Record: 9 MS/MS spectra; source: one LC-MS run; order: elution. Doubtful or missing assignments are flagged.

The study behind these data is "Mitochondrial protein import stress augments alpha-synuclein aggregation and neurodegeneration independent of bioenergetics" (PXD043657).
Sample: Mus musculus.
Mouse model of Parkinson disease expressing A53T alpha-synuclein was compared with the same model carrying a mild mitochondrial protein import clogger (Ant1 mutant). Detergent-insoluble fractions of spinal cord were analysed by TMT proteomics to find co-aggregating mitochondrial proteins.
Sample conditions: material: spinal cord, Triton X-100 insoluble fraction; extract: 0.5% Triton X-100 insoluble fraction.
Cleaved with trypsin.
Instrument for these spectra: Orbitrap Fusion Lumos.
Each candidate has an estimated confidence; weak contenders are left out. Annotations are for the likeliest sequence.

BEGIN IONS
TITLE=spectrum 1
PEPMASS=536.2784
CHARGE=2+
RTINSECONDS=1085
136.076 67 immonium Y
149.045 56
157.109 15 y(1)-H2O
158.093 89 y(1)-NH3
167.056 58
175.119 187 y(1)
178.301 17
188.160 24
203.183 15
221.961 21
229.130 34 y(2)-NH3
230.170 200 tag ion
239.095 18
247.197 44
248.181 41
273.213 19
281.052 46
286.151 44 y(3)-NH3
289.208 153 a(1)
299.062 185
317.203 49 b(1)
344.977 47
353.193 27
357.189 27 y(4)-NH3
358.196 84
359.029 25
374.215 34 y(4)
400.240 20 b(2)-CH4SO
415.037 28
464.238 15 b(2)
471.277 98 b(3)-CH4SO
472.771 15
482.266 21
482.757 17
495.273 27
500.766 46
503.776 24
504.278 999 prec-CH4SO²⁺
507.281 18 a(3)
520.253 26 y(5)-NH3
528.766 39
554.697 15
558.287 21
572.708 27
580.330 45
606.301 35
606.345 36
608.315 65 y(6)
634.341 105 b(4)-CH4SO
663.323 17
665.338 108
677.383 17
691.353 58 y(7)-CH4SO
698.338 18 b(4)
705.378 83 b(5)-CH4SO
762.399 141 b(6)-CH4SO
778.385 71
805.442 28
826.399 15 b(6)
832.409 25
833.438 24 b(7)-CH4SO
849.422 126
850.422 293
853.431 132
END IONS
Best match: (tmt)-SM(ox)AYAGAR (confidence 99%)
Theoretical neutral mass: 1070.5382 Da
From protein: Malate dehydrogenase, mitochondrial (Mdh2, P08249)
Cleavage: one end was not made by the enzyme

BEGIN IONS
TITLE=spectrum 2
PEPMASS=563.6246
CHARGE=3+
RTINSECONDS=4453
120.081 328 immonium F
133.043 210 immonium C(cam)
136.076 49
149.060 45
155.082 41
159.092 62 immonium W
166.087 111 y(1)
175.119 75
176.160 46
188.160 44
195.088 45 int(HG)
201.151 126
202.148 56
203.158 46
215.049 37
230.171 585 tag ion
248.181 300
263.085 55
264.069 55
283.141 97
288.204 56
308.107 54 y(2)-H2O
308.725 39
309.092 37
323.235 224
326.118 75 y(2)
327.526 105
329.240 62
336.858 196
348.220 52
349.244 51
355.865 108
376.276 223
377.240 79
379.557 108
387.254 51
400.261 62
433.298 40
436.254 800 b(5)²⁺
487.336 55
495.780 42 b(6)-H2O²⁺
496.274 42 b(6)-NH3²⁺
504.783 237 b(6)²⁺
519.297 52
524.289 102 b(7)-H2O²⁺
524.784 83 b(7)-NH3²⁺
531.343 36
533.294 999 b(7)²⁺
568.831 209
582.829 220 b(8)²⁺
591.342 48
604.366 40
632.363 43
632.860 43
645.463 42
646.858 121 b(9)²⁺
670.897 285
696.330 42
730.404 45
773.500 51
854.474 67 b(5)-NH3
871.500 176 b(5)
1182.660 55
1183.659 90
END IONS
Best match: (tmt)-RLWADHGVQAC(cam)F (confidence 99%)
Theoretical neutral mass: 1687.8456 Da
From protein: Guanine nucleotide-binding protein G(i) subunit alpha-2 (Gnai2, P08752)
Cleavage: one end was not made by the enzyme

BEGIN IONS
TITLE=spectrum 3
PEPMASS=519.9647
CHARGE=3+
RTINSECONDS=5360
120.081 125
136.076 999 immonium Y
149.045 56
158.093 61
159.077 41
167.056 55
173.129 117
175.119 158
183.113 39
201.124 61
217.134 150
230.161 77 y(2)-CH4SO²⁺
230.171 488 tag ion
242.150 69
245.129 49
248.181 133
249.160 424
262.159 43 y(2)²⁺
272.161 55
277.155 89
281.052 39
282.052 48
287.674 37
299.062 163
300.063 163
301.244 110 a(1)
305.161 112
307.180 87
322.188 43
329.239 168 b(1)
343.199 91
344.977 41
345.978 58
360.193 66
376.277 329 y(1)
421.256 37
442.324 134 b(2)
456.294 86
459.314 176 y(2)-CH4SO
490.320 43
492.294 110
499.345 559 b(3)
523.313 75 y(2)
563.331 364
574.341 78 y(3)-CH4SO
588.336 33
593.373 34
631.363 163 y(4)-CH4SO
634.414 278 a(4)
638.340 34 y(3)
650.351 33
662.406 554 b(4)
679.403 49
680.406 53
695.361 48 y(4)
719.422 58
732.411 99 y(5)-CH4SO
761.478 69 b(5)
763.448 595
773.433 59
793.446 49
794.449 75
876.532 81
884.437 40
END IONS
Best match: (tmt)-VLGYVTGDM(ox)K(tmt) with an M+1 precursor (confidence 99%)
Theoretical neutral mass: 1555.8686 Da
From protein: Urea transporter 1 (Slc14a1, Q8VHL0)

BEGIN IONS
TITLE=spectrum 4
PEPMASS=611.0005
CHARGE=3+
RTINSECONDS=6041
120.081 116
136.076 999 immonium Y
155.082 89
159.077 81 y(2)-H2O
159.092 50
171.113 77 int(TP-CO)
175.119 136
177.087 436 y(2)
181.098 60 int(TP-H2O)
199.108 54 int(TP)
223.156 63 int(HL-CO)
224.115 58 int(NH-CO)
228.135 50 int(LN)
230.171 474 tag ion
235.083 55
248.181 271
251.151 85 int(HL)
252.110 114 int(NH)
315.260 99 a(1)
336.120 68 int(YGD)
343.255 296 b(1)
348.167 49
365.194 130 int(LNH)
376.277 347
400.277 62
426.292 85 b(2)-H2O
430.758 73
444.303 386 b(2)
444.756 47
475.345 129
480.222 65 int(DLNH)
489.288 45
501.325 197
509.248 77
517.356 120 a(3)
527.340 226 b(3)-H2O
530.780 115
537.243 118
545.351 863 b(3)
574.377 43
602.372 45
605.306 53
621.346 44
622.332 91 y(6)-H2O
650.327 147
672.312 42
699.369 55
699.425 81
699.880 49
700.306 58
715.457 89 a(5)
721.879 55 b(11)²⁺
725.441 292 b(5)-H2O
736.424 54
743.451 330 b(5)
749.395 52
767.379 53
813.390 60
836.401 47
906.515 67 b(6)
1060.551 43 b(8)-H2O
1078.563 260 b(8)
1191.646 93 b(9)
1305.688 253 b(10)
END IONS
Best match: (tmt)-LTTPTYGDLNHLVSA (confidence 99%)
Theoretical neutral mass: 1829.9726 Da
Cleavage: one end was not made by the enzyme

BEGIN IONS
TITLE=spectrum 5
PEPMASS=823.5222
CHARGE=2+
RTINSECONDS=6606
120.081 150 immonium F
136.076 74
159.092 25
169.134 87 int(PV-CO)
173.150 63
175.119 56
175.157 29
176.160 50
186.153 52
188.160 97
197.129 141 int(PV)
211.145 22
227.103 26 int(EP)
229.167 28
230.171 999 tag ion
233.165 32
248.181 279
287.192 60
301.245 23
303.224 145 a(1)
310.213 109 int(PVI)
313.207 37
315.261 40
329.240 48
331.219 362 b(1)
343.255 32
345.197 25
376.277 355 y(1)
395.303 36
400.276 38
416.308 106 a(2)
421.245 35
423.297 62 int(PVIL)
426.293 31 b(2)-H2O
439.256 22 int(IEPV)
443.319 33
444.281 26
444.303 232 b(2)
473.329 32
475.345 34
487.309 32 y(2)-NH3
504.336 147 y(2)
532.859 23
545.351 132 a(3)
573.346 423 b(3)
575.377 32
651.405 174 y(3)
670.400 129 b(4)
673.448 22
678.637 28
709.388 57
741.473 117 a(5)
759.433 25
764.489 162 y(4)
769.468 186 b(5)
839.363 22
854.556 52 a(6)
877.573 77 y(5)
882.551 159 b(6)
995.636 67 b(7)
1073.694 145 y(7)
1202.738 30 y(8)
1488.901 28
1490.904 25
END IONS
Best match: (tmt)-TIEPVILFQK(tmt) (confidence 99%)
Theoretical neutral mass: 1645.0220 Da
From protein: Microtubule-associated protein 1B (Map1b, P14873)
Cleavage: one end was not made by the enzyme

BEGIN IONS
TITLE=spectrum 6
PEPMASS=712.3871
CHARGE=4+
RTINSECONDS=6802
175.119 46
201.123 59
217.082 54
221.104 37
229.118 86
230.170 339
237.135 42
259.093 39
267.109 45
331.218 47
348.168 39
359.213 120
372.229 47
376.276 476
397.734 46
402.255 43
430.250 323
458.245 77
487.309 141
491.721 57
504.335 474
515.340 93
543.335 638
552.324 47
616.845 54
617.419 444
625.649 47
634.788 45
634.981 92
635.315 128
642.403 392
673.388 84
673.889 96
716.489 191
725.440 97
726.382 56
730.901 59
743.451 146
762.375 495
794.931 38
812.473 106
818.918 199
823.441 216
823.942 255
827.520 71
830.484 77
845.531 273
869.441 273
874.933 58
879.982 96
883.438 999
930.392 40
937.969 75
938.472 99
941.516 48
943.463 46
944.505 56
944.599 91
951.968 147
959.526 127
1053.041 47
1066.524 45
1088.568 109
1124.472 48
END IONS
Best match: unidentified

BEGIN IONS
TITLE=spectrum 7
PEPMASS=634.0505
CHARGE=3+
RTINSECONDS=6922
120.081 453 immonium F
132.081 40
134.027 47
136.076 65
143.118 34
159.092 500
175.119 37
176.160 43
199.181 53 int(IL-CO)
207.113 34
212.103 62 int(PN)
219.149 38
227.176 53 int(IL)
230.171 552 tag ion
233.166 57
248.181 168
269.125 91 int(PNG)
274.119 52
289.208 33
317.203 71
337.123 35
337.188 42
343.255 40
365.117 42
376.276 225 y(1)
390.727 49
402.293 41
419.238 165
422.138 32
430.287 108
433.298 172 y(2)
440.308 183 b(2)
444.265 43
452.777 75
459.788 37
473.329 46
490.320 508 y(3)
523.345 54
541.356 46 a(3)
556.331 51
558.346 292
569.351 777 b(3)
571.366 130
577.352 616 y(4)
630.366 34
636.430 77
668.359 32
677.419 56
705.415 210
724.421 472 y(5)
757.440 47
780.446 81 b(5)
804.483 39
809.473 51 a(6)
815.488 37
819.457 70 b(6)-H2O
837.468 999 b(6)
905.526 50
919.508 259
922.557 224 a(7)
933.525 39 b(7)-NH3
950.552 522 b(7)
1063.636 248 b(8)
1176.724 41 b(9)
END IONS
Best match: (tmt)-PLEPNGILLFSGGK(tmt) (confidence 99%)
Theoretical neutral mass: 1899.1235 Da
From protein: Basement membrane-specific heparan sulfate proteoglycan core protein (Hspg2, Q05793)

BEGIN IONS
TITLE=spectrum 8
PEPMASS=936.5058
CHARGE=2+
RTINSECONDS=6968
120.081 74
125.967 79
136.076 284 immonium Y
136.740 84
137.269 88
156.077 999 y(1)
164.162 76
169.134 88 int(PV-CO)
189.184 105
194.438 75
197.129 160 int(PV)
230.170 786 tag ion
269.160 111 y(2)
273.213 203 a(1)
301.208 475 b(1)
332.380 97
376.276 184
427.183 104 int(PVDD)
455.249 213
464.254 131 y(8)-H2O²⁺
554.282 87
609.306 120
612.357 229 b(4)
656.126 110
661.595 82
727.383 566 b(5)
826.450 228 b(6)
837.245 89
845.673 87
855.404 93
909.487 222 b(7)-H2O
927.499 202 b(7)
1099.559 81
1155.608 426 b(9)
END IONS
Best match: (tmt)-APVDDVTLDYLTALH (confidence 99%)
Theoretical neutral mass: 1870.9879 Da
From protein: Ankyrin-2 (Ank2, Q8C8R3)
Cleavage: one end was not made by the enzyme

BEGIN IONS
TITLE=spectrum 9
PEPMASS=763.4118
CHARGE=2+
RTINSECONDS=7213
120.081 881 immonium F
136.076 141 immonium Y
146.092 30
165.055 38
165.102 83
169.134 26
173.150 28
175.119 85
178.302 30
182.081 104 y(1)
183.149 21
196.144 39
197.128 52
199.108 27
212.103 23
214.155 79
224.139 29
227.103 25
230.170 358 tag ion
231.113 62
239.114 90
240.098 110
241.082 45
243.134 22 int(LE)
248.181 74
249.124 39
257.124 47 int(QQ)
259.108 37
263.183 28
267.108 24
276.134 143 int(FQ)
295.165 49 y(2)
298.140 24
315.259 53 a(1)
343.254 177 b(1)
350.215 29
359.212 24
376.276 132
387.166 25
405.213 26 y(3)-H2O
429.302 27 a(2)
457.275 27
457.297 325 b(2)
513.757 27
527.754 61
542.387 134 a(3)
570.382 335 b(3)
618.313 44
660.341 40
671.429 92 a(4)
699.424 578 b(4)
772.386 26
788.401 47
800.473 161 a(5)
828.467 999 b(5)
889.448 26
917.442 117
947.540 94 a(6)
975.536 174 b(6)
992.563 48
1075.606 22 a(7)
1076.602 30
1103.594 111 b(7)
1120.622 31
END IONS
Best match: (tmt)-LNLEEFQQLY (confidence 99%)
Theoretical neutral mass: 1524.8027 Da
Cleavage: one end was not made by the enzyme